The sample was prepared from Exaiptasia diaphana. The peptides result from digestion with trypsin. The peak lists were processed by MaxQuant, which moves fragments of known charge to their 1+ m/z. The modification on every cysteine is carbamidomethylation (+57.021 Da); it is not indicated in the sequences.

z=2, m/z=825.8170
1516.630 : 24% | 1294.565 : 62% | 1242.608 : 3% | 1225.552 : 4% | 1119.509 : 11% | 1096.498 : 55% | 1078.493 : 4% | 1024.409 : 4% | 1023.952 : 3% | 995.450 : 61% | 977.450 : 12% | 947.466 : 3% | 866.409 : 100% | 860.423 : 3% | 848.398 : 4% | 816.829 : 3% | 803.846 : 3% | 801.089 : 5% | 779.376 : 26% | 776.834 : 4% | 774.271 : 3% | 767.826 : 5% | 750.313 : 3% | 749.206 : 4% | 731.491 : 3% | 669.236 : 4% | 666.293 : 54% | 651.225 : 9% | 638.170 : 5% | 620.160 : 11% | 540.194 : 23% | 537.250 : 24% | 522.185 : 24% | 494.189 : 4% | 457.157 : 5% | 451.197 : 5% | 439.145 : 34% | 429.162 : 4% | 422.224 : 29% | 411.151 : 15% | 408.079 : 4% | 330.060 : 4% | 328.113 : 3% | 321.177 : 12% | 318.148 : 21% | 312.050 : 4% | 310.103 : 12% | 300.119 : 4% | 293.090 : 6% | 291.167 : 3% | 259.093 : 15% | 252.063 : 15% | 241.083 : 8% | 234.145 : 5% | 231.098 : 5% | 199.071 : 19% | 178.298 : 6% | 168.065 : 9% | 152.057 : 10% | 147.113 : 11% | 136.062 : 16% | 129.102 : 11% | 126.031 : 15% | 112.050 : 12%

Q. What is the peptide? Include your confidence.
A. EES[Phospho]ETESIEDTSSK
Assignment confidence: 0.99

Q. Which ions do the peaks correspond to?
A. 129.102 is y1-H2O+ | 147.113 is y1+ | 231.098 is a2+ | 234.145 is y2+ | 241.083 is b2-H2O+ | 259.093 is b2+ | 321.177 is y3+ | 328.113 is b3-H3PO4+ | 408.079 is b3-H2O+ | 422.224 is y4+ | 457.157 is b4-H3PO4+ | 537.250 is y5+ | 638.170 is b5-H2O+ | 666.293 is y6+ | 774.271 is b7-H3PO4+ | 776.834 is precursor-H3PO4++ | 779.376 is y7+ | 848.398 is y8-H2O+ | 866.409 is y8+ | 977.450 is y9-H2O+ | 995.450 is y9+ | 1078.493 is y10-H2O+ | 1096.498 is y10+ | 1225.552 is y11+ | 1294.565 is y12-H3PO4+

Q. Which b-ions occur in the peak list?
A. b2.

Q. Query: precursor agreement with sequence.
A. The calculated m/z comes out at 825.8169, for an error of +0.1 ppm.

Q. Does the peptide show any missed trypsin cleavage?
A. Zero.